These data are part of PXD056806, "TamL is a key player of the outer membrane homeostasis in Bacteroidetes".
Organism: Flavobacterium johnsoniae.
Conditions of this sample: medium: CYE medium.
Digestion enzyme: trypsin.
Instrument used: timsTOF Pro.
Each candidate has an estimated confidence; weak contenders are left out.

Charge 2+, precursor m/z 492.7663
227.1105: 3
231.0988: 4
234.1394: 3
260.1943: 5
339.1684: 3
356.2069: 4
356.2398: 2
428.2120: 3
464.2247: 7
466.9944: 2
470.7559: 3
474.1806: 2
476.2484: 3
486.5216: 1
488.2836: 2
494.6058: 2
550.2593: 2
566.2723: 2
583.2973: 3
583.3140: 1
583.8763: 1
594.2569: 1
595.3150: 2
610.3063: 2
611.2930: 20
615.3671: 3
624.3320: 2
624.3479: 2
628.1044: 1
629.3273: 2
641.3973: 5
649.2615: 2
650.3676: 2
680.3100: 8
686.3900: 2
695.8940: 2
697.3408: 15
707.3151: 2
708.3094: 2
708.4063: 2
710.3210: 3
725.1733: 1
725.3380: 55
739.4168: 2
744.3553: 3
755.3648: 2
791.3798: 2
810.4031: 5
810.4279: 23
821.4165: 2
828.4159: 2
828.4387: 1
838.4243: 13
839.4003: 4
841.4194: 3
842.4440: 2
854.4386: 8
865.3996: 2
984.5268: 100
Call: RSYGFNIK (fairly high)
PTMs: none; Calculated monoisotopic mass: 983.5189 Da; Error: -0.8 ppm; Intensity explained: 70%; Bond coverage: 5 of 7; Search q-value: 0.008; Source protein: TonB-linked outer membrane protein, SusC/RagA family (SAMN05444388_10231, A0A1M5IDF3); Residues: 1048-1055; Order not fixed by the main ion series: S2-G4
Peak assignments:
ion	m/z
y2	260.1943
y7	828.4159
b4	464.2247
b5	611.2930
b6	725.3380
b7	838.4243
y7-H2O	810.4031
b2-NH3	227.1105
b5-NH3	594.2569
b6-H2O	707.3151
b6-NH3	708.3094
a5	583.2973
a6	697.3408
a7	810.4279
parent	984.5268